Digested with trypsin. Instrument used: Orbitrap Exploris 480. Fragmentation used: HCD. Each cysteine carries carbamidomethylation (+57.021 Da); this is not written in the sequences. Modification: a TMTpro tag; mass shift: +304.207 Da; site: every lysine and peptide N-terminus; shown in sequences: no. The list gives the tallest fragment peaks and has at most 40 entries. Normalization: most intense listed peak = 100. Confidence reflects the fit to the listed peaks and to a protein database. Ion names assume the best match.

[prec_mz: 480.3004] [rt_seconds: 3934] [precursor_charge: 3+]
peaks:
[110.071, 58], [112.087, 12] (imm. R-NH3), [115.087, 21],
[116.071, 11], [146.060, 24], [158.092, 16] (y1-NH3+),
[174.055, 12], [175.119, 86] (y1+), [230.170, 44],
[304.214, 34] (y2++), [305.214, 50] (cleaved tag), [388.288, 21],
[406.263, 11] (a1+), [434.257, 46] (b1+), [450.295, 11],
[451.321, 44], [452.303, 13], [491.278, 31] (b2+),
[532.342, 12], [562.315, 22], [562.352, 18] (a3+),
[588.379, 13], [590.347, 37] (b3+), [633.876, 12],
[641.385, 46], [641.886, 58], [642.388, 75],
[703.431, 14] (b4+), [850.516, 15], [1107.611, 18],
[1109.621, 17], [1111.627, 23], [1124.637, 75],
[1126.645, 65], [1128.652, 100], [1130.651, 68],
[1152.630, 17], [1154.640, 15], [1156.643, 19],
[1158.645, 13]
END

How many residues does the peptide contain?
Peptide length = 7 residues.

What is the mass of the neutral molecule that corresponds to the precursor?
It is 1437.879 Da, since (m/z − 1.00728) × 3 gives that value.

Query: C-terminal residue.
Arginine [R].

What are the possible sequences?
EGVLEKR (prob. 0.99)

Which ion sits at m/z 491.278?
Peak m/z 491.278 -> b2+: the first 2 residues (EG), charge 1+.

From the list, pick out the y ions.
y1 and y2.